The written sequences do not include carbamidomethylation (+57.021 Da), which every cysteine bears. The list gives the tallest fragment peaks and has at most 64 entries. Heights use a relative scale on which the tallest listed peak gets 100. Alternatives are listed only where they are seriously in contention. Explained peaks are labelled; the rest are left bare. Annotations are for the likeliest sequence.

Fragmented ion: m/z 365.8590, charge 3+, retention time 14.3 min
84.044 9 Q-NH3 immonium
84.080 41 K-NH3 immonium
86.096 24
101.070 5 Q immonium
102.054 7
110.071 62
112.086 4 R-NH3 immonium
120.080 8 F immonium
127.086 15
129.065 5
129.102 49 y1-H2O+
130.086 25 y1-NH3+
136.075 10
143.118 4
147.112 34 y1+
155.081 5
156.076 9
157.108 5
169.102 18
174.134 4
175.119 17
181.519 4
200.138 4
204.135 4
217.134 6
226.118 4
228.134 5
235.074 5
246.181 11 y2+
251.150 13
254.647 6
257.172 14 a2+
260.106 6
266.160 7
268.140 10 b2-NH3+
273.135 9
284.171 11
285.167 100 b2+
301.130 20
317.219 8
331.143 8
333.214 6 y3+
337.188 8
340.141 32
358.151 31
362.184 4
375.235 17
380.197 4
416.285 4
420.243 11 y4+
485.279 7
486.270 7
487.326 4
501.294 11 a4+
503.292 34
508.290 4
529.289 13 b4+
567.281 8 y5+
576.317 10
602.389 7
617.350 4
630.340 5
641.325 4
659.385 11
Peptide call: RQPFM[Oxidation]SSVK - 99%
Calculated monoisotopic mass: 1094.5543 Da
Intensity explained: 42%
Bond coverage: 6 of 8
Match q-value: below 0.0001
Protein: Dense granule protein 3 (GRA3, B6KEU8)
Location: 192-200
Order not shown by the fragments: R1-Q2, P3-F4

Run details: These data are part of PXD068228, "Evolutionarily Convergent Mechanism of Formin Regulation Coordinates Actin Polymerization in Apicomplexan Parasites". Species: Toxoplasma gondii ME49. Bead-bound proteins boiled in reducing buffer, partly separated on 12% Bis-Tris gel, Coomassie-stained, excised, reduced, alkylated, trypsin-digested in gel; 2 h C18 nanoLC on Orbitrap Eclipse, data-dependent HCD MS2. Recorded for this sample: strain: ME49; extract: in-gel tryptic digest. Proteins were subjected to digestion with trypsin. The instrument used was Orbitrap Eclipse.